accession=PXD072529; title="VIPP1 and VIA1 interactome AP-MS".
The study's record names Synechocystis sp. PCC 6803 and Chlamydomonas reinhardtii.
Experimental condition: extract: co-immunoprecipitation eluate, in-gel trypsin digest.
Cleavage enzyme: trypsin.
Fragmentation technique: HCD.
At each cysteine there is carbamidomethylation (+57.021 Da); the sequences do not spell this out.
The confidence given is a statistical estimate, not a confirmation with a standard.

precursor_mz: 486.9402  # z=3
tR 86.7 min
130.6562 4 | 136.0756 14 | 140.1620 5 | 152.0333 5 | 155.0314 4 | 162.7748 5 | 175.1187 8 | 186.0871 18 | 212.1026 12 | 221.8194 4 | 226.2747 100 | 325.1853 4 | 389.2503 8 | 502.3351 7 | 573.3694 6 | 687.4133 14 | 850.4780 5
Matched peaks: 175.1187: y1; 389.2503: y3; 502.3351: y4; 573.3694: y5; 687.4133: y6; 850.4780: y7; 186.0871: b2; 325.1853: int(QVP); 136.0756: Imm-Y
First choice: GQVPNIYNALTIR, 99%
Formula: C65H107N19O19
Mass error: -0.2 ppm
Share of listed intensity explained: 38%
Bond coverage: 7 of 12
From protein: ATP synthase subunit beta, chloroplastic (atpB, P06541)
Protein's organism: Chlamydomonas reinhardtii
Observed mass: 1457.799 Da
Order not shown by the fragments: G1-Q2, V3-I6, T11-I12